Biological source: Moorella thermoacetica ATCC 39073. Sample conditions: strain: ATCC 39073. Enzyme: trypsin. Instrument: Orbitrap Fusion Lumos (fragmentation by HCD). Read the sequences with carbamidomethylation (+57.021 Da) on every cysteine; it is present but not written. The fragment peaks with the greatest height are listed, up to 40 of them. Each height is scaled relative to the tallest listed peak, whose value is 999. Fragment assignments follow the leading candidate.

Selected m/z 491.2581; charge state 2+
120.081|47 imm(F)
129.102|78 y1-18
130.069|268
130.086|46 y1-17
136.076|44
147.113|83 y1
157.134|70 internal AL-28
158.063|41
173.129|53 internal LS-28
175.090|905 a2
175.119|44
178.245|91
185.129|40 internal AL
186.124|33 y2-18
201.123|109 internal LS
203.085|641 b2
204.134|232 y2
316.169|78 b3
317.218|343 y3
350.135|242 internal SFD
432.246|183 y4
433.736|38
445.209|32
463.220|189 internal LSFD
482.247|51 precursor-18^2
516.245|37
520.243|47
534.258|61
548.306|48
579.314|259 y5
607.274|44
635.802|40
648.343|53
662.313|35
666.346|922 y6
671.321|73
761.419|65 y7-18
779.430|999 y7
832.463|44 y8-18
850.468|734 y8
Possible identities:
#1 MALSFDLGK (0.99)
Modified residues: none
Monoisotopic mass: 980.5001 Da
Explained intensity: 87%
Backbone bonds with an ion: 8 of 8
Source protein: SLH domain-containing protein (Moth_2341, Q2RG12)
Protein's organism: Moorella thermoacetica